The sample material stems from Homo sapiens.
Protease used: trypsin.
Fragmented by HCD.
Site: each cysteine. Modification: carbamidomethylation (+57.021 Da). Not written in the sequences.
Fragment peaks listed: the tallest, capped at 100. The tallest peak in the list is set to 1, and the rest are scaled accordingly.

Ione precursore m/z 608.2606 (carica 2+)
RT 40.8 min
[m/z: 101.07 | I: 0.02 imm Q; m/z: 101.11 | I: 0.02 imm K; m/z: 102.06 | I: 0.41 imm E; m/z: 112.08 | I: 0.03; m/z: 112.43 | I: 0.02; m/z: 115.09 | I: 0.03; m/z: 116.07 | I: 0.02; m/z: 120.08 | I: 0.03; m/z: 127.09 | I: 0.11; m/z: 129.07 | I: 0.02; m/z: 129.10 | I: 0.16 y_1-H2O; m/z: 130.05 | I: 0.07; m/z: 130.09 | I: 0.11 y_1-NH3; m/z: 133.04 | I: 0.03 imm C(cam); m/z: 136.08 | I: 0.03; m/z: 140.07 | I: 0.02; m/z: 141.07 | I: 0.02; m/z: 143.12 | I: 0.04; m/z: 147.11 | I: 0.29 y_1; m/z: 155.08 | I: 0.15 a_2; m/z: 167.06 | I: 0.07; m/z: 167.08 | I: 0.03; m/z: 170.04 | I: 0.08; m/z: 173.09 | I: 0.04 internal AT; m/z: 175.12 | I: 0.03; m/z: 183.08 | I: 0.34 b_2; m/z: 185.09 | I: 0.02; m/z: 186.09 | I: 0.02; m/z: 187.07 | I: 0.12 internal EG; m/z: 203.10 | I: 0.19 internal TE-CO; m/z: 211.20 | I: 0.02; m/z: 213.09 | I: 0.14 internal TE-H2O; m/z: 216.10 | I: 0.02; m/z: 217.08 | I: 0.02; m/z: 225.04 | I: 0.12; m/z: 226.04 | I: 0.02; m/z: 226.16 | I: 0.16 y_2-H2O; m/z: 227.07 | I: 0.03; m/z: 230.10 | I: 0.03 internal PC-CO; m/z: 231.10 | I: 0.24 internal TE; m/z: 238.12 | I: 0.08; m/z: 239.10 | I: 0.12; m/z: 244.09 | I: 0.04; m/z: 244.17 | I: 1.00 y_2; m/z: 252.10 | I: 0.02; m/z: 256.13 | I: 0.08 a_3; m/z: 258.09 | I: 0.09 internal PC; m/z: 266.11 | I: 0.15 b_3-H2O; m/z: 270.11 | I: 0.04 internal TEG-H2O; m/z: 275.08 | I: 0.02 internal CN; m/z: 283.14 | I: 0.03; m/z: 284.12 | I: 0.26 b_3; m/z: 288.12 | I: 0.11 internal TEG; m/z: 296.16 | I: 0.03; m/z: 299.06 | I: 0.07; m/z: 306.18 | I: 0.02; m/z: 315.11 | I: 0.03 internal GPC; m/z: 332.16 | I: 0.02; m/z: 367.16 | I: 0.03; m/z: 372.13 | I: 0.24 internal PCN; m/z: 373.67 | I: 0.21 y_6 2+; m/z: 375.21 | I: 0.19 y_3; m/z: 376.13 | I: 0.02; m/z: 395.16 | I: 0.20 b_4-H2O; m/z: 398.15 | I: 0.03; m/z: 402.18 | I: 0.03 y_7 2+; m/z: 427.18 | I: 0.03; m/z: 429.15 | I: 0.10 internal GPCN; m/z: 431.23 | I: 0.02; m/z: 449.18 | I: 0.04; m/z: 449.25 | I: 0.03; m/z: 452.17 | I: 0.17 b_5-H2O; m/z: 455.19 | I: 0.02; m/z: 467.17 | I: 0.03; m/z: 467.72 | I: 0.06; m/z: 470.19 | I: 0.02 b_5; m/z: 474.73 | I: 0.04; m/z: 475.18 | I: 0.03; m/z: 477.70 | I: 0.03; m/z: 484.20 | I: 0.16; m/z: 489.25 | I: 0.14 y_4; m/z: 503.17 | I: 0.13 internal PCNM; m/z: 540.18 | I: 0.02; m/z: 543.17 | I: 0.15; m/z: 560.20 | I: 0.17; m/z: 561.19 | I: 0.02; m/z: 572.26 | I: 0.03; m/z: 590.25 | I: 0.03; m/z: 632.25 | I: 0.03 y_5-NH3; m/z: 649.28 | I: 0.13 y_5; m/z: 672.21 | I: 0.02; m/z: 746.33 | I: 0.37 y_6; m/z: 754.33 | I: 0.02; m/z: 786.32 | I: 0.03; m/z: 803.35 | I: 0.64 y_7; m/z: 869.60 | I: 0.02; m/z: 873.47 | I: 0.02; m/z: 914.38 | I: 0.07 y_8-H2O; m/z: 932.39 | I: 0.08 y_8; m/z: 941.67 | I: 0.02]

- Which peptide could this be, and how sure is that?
  (-17.03)-QATEGPCNMPK
Estimated probability: 99%

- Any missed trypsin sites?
  It has none.

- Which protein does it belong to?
  Enoyl-CoA delta isomerase 2 (ECI2, O75521), residues 71 to 81.

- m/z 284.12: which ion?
  The peak at m/z 284.12 is assigned to b_3, which represents the first 3 residues (QAT), charge 1+.

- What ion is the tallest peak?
  For m/z 244.17, the assignment is y_2: the last 2 residues (PK), charge 1+.